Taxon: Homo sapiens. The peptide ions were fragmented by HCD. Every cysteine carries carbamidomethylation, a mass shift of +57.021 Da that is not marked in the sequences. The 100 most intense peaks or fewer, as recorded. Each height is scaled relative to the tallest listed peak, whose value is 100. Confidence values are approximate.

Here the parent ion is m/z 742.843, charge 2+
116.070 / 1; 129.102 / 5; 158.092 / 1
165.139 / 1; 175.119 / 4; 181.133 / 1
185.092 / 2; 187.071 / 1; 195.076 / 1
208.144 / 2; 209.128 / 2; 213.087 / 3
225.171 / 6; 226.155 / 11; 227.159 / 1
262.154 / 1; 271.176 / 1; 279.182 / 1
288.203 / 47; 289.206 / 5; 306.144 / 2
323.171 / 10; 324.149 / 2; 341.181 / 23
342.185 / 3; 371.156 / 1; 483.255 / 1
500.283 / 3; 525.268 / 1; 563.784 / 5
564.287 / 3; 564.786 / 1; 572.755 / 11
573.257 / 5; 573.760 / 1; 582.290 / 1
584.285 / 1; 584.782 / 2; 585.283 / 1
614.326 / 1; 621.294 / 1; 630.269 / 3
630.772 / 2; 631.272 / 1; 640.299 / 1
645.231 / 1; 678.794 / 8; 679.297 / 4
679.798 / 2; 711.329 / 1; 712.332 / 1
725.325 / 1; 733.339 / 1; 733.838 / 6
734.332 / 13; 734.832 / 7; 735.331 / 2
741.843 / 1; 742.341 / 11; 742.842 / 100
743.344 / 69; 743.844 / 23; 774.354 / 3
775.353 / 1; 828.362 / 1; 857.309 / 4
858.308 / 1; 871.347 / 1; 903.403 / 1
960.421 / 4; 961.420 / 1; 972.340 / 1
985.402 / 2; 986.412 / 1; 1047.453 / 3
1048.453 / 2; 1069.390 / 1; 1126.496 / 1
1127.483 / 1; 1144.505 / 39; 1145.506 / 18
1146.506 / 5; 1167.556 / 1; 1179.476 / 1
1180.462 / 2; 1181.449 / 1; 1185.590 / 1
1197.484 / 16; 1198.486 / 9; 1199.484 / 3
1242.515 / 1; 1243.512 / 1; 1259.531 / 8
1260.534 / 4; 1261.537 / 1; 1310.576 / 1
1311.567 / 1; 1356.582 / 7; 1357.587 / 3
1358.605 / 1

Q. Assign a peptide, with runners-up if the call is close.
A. KPDPSGECNPDLR
Est. probability: 0.99
Next best: none

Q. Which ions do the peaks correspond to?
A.
175.119,y1
288.203,y2
500.283,y4
614.326,y5
774.354,y6
903.403,y7
960.421,y8
1047.453,y9
1144.505,y10
572.755,y10 2+
1259.531,y11
630.269,y11 2+
1356.582,y12
678.794,y12 2+
226.155,b2
341.181,b3
525.268,b5
582.290,b6
711.329,b7
985.402,b9
1197.484,b11
1310.576,b12
158.092,y1-NH3
271.176,y2-NH3
483.255,y4-NH3
1126.496,y10-H2O
1127.483,y10-NH3
1242.515,y11-NH3
208.144,b2-H2O
209.128,b2-NH3
323.171,b3-H2O
1179.476,b11-H2O
1180.462,b11-NH3
733.838,p-H2O 2+
734.332,p-NH3 2+
742.842,p 2+
185.092,int. PS
187.071,int. GE
213.087,int. PD
371.156,int. PSGE
645.231,int. PSGECN
227.159,b2 M+1
289.206,y2 M+1
342.185,b3 M+1
573.257,y10 2+ M+1
573.760,y10 2+ M+2
630.772,y11 2+ M+1
631.272,y11 2+ M+2
679.297,y12 2+ M+1
679.798,y12 2+ M+2
712.332,b7 M+1
734.832,p-NH3 2+ M+1
735.331,p-NH3 2+ M+2
743.344,p 2+ M+1
743.844,p 2+ M+2
775.353,y6 M+1
961.420,y8 M+1
986.412,b9 M+1
1048.453,y9 M+1
1145.506,y10 M+1
1146.506,y10 M+2
1198.486,b11 M+1
1199.484,b11 M+2
1243.512,y11-NH3 M+1
1260.534,y11 M+1
1261.537,y11 M+2
1357.587,y12 M+1

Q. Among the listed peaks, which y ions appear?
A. y1, y2, y4, y5, y6, y7, y8, y9, y10, y11 and y12.